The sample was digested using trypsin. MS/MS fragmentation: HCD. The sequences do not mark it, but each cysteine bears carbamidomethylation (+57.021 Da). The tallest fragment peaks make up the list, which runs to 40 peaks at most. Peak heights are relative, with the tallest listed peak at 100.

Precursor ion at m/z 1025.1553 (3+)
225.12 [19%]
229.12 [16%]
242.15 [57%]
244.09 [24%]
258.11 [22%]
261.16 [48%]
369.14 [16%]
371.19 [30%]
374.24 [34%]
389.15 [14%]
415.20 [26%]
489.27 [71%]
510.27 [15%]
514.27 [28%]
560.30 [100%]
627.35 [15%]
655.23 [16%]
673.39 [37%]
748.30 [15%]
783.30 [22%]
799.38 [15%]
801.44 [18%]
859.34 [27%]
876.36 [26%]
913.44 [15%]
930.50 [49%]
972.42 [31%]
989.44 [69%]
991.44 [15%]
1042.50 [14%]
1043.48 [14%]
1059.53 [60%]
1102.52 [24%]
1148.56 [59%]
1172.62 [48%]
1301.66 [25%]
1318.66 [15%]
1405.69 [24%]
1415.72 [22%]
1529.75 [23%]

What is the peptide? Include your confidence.
LQEMMENLIQANENNELEEQIADLNK 99%

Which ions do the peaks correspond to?
b2-NH3 = 225.12; internal-DL = 229.12; b2 = 242.15; internal-EN = 244.09; internal-QE = 258.11; y2 = 261.16; b3 = 371.19; y3 = 374.24; internal-QEM = 389.15; y4 = 489.27; y5 = 560.30; y6 = 673.39; y7 = 801.44; b7-NH3 = 859.34; b7 = 876.36; y16-H2O 2+ = 913.44; y8 = 930.50; b8-NH3 = 972.42; b8 = 989.44; y9-NH3 = 1042.50; y9 = 1059.53; b9 = 1102.52; y10 = 1172.62; y11 = 1301.66; y12 = 1415.72; y13 = 1529.75

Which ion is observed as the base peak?
Peak at m/z 560.30, assigned y5: the last 5 residues (ADLNK), charge 1+.